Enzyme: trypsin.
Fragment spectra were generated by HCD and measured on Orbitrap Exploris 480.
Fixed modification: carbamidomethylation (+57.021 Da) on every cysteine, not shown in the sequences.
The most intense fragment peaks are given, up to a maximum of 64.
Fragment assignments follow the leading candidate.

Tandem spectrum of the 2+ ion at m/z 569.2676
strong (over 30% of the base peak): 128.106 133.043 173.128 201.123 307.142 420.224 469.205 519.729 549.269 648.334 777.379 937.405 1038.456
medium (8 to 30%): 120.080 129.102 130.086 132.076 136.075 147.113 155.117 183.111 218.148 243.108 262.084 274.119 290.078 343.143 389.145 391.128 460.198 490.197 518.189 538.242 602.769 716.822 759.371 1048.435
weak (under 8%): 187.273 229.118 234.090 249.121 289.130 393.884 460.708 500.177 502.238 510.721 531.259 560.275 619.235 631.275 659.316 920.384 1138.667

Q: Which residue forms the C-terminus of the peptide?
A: Lysine, symbol K.

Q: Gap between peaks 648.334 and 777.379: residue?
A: That is a gap of 129.045, so it matches glutamate (E) (residue mass 129.043).

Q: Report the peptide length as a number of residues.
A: 9 residues long.

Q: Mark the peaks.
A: y7 = 937.405 | a2 = 173.128 | y2 = 307.142 | y6 = 777.379 | y5 = 648.334 | imm C(cam) = 133.043 | b2 = 201.123 | y8 = 1038.456 | y7 2+ = 469.205 | y4 = 549.269 | y8 2+ = 519.729 | y3 = 420.224 | internal TC = 262.084 | internal CE = 290.078 | y1-H2O = 129.102 | y1 = 147.113 | internal CEVE = 518.189 | y7-H2O 2+ = 460.198 | b3-H2O = 343.143 | y1-NH3 = 130.086 | internal CEV = 389.145 | internal TCE = 391.128 | y6-H2O = 759.371 | internal IC = 274.119 | b2-H2O = 183.111 | b4 = 490.197 | y7-NH3 = 920.384 | y4-H2O = 531.259 | internal TC-CO = 234.090 | y8-H2O 2+ = 510.721 | internal EV = 229.118 | y2-H2O = 289.130

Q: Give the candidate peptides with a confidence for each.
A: VTCEVEICK
Confidence in the match: almost certain